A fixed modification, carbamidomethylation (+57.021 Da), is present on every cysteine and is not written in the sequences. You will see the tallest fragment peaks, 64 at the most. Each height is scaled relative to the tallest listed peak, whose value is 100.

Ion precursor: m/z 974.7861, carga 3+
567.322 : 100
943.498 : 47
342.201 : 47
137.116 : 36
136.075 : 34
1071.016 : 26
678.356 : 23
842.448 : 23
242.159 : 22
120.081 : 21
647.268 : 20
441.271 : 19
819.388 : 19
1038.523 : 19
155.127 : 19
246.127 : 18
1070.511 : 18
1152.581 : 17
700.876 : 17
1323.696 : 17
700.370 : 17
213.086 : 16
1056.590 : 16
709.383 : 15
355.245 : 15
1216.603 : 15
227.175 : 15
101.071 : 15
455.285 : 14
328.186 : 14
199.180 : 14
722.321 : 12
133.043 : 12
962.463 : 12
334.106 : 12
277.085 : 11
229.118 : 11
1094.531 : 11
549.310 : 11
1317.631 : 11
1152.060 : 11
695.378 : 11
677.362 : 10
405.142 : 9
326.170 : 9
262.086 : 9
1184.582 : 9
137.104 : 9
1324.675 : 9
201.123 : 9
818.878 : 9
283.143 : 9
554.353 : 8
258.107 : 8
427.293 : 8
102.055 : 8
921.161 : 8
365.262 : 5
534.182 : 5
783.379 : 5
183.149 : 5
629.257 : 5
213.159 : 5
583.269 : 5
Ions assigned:
y1 +K(+8) 155.13
y2 +S 242.16
y3 +L 355.25
y5 +PD 567.32
y6 +Q 695.38
y7 +F 842.45
y8 +T 943.50
y9 +I 1056.59
y10 +C 1216.60
b3 +AGE 258.11
b4 +M(ox) 405.14
b5 +E 534.18
b6 +L 647.27
b7 +K(+8) 783.38
y1-18 137.12
y5-18 549.31
y6-18 677.36
y6-17 678.36
b6-64 583.27
b6-18 629.26
a2 101.07
int(LS) 201.12
int(PD) 213.09
int(DL) 229.12
int(TC) 262.09
int(EM(ox)) 277.09
int(PDL) 326.17
int(GEM(ox)) 334.11
imm. E 102.06
imm. F 120.08
imm. C(cam) 133.04
imm. Y 136.08
Proposed sequence: AGEM(ox)ELK(+8)PFNGEDYTCITFQPDLSK(+8)
Confidence: near certain, 99%
PTMs: oxidation on M4, a heavy SILAC label on K7 and a heavy SILAC label on K25
Formula: C115[13C]12H192N26[15N]4O44S2
Precursor error: -2.4 ppm
Bond coverage: 14 of 24
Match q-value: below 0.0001
Organism: Homo sapiens
Measured neutral mass: 2921.336 Da

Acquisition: The sample material stems from Homo sapiens. Experimental condition: strain: HEK293T; material: nuclear extract pull-down; extract: mononucleosome pull-down, in-gel digest; bait: H2AK119ub1 mononucleosome and unmodified H2A mononucleosome mixed. Protease: trypsin. Fragment spectra were generated by HCD and measured on Q Exactive.